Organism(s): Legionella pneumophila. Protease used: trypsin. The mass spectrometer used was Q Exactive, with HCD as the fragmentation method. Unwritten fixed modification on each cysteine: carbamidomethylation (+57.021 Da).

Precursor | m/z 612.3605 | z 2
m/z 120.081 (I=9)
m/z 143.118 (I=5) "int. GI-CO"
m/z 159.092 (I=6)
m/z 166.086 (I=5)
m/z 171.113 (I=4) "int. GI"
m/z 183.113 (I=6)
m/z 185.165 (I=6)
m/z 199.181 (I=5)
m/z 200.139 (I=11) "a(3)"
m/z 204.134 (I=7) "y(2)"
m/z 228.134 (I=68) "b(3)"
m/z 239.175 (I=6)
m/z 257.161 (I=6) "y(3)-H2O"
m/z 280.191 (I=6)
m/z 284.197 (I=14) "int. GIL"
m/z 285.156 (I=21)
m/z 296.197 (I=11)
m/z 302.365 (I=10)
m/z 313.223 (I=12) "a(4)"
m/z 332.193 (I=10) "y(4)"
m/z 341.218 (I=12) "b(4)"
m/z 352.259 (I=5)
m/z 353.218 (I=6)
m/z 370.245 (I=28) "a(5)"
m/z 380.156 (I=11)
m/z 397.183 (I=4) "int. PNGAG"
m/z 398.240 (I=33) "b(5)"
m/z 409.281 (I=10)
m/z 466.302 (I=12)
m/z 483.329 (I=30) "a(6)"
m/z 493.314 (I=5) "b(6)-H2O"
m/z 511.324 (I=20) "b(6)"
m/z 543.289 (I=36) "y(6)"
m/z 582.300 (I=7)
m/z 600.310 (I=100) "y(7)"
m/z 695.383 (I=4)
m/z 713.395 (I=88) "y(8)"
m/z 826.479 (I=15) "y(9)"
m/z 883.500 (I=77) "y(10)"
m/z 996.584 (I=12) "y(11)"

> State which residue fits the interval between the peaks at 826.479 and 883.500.
They sit 57.021 apart, and that matches glycine (G) (residue mass 57.021).

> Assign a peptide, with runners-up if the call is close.
GGILGIIGPNGAGK [99%]

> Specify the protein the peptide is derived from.
Energy-dependent translational throttle protein EttA (ettA, A0A378K2R6), residues 351 to 364.

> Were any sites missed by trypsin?
No, none.

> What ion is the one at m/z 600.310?
Assignment for m/z 600.310: y(7), i.e. the last 7 residues (GPNGAGK), charge 1+.